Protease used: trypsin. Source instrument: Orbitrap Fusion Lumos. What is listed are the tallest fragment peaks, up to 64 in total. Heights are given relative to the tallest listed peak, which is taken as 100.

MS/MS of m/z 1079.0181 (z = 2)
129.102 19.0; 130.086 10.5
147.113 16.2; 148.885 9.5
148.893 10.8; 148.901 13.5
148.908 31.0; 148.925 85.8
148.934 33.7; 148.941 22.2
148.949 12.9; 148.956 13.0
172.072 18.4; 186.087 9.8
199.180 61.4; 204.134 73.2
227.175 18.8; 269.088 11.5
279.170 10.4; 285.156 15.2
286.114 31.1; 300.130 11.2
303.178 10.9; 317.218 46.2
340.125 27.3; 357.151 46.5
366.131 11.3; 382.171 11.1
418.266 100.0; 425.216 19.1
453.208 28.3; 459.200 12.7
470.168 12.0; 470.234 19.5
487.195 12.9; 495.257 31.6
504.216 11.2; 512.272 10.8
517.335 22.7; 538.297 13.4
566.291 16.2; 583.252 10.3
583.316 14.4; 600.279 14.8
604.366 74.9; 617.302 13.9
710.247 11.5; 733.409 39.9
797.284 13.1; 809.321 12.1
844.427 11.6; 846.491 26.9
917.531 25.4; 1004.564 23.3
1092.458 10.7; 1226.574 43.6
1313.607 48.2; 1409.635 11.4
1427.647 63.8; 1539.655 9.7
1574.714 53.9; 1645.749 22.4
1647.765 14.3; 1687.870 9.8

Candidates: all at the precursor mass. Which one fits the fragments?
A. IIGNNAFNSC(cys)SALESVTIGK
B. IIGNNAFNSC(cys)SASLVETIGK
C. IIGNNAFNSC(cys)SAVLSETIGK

Pick A, IIGNNAFNSC(cys)SALESVTIGK. Ion matches (b and y): 18 for A, 15 for B and 15 for C.

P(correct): 90%
Ions assigned: 418.27 (y4), 604.37 (y6), 204.13 (y2), 1427.65 (y13), 199.18 (a2), 1574.71 (y14), 1313.61 (y12), 357.15 (int(GNNA)), 317.22 (y3), 1226.57 (y11), 733.41 (y7), 495.26 (b5-NH3), 286.11 (int(GNN)), 846.49 (y8), 917.53 (y9), 1004.56 (y10), 517.34 (y5), 1645.75 (y15), 129.10 (y1-H2O), 227.18 (b2), 172.07 (int(GN)), 147.11 (y1), 566.29 (b6-NH3), 285.16 (int(IGN)), 583.32 (b6), 844.43 (b8), 1409.64 (y13-H2O), 300.13 (int(NNA)), 130.09 (y1-NH3), 186.09 (int(NA))